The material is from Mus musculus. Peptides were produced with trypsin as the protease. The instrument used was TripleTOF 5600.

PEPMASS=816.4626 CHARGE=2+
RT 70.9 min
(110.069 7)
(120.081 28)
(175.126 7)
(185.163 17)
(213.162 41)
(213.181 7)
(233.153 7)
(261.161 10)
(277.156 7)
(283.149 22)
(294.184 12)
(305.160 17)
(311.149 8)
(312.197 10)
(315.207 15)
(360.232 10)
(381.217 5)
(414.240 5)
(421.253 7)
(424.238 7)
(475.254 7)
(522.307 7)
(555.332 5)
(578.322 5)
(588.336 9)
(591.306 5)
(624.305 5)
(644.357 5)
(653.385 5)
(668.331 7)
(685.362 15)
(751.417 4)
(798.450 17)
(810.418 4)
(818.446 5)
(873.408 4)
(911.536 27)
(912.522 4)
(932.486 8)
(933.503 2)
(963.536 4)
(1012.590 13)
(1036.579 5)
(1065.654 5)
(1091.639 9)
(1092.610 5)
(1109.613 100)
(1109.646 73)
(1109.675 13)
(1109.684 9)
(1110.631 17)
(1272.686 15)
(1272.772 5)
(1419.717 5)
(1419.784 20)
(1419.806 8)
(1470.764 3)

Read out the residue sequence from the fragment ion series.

At charge 2+, a precursor m/z of 816.4626 gives a neutral mass of 1630.911 Da.

We read the y series from the C-terminus, starting from water plus a proton (19.018):
y? 421.253: +402.235 = a gap, left open
y? 522.307: +101.054 = T
y? 685.362: +163.055 = Y
y? 798.450: +113.088 = L/I
y? 911.536: +113.086 = L/I
y? 1012.590: +101.054 = T
y? 1109.646: +97.056 = P
y? 1419.784: +310.138 = a gap that may be F + Y (this step gives no order)
The gap from the last y ion to the whole peptide (MH+) is 212.13, which corresponds to a gap that may be L/I + V (this step gives no order)

b series, read from the N-terminus, beginning at a proton (1.007):
b2 213.162: +212.155 = a gap that may be L/I + V (this step gives no order)
b3 360.232: +147.070 = F
b? 1110.631: +750.399 = a gap, left open

Given the precursor mass, the b ion at 360.232 and the y ion at 1109.646 break bonds that are 163.05 apart: Y

The steps fix (212.155 Da)FYPTLLYT(402.235 Da), where a mass stands for residues that they leave open. I and L are not distinguished.

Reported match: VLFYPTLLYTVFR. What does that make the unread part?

The gap of 212.155 is VL, calculated 212.152.
The gap of 402.235 is VFR, calculated 402.238.
Total: 1630.912 Da calculated, 1630.911 Da from the precursor.

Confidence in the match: 0.99
Peak identities:
mz,ion
120.081,imm(F)
185.163,a2+
213.162,b2+
261.161,int. LF
277.156,int. LY
305.160,y2-NH3+
360.232,b3+
421.253,y3+
522.307,y4+
555.332,y9++
668.331,y5-NH3+
685.362,y5+
798.450,y6+
911.536,y7+
1012.590,y8+
1091.639,y9-H2O+
1092.610,b9-H2O+
1109.646,y9+
1110.631,b9+
1272.686,y10+
1419.784,y11+